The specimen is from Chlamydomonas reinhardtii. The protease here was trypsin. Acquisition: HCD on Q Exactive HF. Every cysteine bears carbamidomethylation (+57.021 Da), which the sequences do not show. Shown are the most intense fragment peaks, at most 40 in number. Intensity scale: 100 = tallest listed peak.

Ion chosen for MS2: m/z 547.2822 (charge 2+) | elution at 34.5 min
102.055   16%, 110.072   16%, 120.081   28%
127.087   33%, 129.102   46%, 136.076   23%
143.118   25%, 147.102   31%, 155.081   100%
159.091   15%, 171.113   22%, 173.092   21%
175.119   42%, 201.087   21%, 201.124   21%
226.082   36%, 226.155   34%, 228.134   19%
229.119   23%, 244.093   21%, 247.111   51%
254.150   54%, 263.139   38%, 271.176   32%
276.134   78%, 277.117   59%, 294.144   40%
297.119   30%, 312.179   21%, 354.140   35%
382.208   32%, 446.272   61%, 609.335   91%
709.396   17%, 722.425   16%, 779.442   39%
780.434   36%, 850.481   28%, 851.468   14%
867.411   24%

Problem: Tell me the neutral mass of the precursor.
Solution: The value is 1092.550 Da, the product of (m/z − 1.00728) and 2.

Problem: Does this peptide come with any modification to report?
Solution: None.

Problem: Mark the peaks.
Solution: y1 +R = 175.119, y4 +GTI = 446.272, y5 +Y = 609.335, y6 +L = 722.425, y7 +G = 779.442, y8 +A = 850.481, b2 +EN = 244.093, y2-NH3 = 271.176, b2-H2O = 226.082, b3-H2O = 297.119, b4-H2O = 354.140, a1 = 102.055, Imm-Y = 136.076

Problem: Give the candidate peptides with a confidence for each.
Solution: ENAGLYGTIR
Confidence in the match: high, 90%